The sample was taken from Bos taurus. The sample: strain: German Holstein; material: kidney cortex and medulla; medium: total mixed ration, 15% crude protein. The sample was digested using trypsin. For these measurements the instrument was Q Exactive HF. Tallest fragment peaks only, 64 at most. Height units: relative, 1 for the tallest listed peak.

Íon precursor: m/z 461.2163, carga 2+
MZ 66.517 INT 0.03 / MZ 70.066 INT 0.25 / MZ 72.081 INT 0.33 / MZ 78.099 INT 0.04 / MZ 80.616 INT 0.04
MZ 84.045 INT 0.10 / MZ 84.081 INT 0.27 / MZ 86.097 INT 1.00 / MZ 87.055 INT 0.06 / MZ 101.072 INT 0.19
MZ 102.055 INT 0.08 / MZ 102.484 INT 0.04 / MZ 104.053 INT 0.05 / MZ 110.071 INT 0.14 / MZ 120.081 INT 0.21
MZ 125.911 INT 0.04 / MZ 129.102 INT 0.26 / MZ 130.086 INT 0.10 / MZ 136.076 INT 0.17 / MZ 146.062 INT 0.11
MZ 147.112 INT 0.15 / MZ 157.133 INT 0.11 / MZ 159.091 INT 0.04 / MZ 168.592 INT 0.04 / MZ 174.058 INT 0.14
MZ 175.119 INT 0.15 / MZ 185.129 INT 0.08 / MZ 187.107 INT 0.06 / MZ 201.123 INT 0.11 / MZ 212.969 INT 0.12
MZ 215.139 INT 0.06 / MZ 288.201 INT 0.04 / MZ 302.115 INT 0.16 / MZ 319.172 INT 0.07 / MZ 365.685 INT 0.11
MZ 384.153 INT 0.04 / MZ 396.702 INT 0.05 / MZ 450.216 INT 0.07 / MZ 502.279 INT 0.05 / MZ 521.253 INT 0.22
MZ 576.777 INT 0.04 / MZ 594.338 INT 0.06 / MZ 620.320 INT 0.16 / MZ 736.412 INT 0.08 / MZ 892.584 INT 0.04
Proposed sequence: [+42.0106]-MQVAMSGR [0.99]
Formula: C36H64N12O12S2
Monoisotopic mass: 920.4208 Da
Error: -3.0 ppm
Matched intensity: 33%
Bonds covered: 6 of 7
Organism: Bos taurus
Assigned peaks: y1 (175.119), y3 (319.172), y4 (450.216), y5 (521.253), y6 (620.320), b1 (174.058), b2 (302.115), y7-H2O++ (365.685), b3-NH3 (384.153), a1 (146.062), Imm-V (72.081), Imm-Q-NH3 (84.045), Imm-Q (101.072), Imm-M (104.053)